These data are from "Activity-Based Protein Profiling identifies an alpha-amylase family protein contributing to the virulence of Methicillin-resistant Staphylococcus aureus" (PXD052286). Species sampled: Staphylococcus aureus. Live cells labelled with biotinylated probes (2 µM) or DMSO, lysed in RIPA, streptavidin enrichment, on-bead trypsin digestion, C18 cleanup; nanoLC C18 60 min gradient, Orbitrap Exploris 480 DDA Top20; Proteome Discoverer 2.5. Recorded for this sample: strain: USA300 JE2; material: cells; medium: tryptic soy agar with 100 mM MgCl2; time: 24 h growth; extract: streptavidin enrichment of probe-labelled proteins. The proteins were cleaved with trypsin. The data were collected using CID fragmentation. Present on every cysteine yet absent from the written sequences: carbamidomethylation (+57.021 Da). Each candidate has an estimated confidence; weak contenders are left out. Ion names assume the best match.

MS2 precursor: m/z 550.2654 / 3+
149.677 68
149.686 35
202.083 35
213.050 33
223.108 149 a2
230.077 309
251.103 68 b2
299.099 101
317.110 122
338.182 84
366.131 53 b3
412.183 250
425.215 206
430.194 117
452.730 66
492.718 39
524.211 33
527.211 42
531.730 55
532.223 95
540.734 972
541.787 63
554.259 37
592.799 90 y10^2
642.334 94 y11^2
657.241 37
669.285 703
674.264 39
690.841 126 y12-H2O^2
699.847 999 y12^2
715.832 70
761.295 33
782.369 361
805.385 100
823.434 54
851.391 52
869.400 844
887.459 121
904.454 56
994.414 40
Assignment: SYDVKPPAETEEQR
How sure: 60%
Neutral mass: 1647.774 Da